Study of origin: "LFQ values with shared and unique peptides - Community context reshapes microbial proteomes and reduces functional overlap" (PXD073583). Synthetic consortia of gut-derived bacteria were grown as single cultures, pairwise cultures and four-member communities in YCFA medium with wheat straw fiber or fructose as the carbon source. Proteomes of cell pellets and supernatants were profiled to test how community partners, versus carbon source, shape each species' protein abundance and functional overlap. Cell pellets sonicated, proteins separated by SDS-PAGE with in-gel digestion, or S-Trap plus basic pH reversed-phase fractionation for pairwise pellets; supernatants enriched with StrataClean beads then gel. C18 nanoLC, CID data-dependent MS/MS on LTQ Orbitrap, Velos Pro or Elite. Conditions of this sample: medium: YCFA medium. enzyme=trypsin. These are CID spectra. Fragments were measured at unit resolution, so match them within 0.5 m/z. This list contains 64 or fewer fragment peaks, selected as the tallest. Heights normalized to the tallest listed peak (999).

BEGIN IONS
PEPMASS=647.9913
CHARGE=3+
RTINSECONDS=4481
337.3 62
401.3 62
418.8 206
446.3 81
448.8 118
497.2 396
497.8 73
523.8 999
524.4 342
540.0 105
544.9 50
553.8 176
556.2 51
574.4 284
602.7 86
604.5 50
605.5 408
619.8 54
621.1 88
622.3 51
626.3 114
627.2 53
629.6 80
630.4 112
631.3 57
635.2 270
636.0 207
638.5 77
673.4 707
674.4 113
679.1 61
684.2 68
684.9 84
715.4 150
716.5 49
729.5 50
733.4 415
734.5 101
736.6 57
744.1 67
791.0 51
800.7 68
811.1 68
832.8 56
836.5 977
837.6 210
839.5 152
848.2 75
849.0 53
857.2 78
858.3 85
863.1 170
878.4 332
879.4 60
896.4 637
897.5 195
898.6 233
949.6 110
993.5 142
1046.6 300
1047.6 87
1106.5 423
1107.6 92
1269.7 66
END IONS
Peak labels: 446.3 (y4); 574.4 (y5 +Q); 673.4 (y6 +V); 337.3 (y6²⁺); 836.5 (y7 +Y); 418.8 (y7²⁺); 949.6 (y8 +L); 1046.6 (y9 +P); 523.8 (y9²⁺); 605.5 (y10²⁺ +Y); 679.1 (y11²⁺ +F); 729.5 (y12²⁺ +T); 811.1 (y13²⁺ +Y); 839.5 (y14²⁺ +G); 733.4 (b6); 896.4 (b7 +Y); 448.8 (b7²⁺); 993.5 (b8 +P); 497.2 (b8²⁺); 1106.5 (b9 +L); 553.8 (b9²⁺); 1269.7 (b10 +Y); 635.2 (b10²⁺); 684.9 (b11²⁺ +V); 863.1 (b14²⁺ +QDI); 898.6 (b15²⁺ +A); 715.4 (b6-H2O); 878.4 (b7-H2O); 544.9 (b9-H2O²⁺); 626.3 (b10-H2O²⁺); 674.4 (y6 M+1); 716.5 (b6-H2O M+1); 734.5 (b6 M+1); 837.6 (y7 M+1); 879.4 (b7-H2O M+1); 897.5 (b7 M+1); 1047.6 (y9 M+1); 1107.6 (b9 M+1)
Sequence: YTGYTFYPLYVQDIAK
Certainty: 99%
Mods: none
Molecular formula: C95H132N18O26
Intensity explained: 81%
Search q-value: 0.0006
Source protein: Peptide/nickel transport system substrate-binding protein (SAMN02745229_00618, A0A1M5TTC9)
Protein positions: 483-498
Measured neutral mass: 1940.952 Da
Residues the ladder does not order: Y1-T2, D13-I14